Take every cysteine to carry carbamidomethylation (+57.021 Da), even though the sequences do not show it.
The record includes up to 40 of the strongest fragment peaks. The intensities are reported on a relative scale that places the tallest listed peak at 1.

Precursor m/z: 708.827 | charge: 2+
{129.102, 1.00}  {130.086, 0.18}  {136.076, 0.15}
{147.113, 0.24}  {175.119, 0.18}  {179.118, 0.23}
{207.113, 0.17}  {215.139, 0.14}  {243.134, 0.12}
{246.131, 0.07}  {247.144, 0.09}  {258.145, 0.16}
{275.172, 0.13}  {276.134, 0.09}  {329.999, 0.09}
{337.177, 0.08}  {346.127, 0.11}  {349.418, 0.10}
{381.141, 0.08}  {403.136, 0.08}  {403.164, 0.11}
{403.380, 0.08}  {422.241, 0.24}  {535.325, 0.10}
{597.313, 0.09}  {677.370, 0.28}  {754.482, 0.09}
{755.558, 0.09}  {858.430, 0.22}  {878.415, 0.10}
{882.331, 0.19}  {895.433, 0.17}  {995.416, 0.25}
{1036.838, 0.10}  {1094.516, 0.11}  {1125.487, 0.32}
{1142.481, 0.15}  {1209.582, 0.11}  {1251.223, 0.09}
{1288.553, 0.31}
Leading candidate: KYDDACELFQK
Est. probability: 99%
Other candidates: none found
Modified residues: only the fixed ones
Calculated monoisotopic mass: 1415.6391 Da
Intensity explained: 62%
Bond coverage: 7 of 10
From protein: Tetratricopeptide TPR_2 repeat protein (Fjoh_0848, A5FLN2)
Taxon: Flavobacterium johnsoniae
Measured neutral mass: 1415.639 Da
Interpreted peaks: {"y1-H2O": 129.10, "y9": 1125.49, "y10": 1288.55, "b8": 995.42, "y3": 422.24, "y1": 147.11, "b7": 882.33, "y1-NH3": 130.09, "y7": 895.43, "y2-NH3": 258.15, "b9": 1142.48, "immonium Y": 136.08, "int(EL-CO)": 215.14, "y2": 275.17, "int(EL)": 243.13, "int(CEL)": 403.16, "y7-NH3": 878.42, "y4": 535.33, "int(FQ)": 276.13}

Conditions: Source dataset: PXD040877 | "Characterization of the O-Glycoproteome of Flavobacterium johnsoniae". Derived from Flavobacterium johnsoniae UW101. Conditions of this sample: strain: UW101; extract: SDS-PAGE gel bands, trypsin digest. The enzyme used for digestion was trypsin. Instrument of acquisition: Orbitrap Fusion Lumos.